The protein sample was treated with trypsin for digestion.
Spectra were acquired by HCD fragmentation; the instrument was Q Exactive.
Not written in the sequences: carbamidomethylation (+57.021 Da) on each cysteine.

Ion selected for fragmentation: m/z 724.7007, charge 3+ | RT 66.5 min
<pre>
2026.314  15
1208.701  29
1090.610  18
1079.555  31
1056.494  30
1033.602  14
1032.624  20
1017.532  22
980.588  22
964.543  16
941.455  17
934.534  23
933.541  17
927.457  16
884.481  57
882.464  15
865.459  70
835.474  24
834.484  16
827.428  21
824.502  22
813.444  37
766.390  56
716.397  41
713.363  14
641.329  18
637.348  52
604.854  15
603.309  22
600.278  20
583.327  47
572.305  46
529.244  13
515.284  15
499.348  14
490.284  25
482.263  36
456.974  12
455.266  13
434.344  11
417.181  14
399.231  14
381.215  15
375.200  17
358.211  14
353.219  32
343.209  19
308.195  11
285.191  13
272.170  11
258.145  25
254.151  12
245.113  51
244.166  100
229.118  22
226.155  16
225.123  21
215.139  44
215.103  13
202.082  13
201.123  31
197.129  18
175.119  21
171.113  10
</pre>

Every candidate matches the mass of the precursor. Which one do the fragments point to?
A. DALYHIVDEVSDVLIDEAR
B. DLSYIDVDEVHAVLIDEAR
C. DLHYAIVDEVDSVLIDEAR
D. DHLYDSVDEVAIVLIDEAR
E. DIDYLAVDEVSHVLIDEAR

DLHYAIVDEVDSVLIDEAR (C). The b and y ion matches total 9 for A, 5 for B, 11 for C, 5 for D and 5 for E.

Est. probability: 99%
Peak labels: 175.119 y1; 201.123 a2; 229.118 b2; 375.200 y3; 399.231 y7-H2O++; 529.244 b4; 600.278 b5; 603.309 y5; 713.363 b6; 716.397 y6; 884.481 y8-H2O; 927.457 b8; 1017.532 y9; 1056.494 b9
Probable co-eluting peptide: KVVVIGGGNVGLDVVEFFAPR, charge 3, m/z 724.75; its peaks: 272.170 y2; 343.209 y3; 637.348 y5; 766.390 y6; 824.502 b9; 865.459 y7; 980.588 b11; 1079.555 y9; 1208.701 b13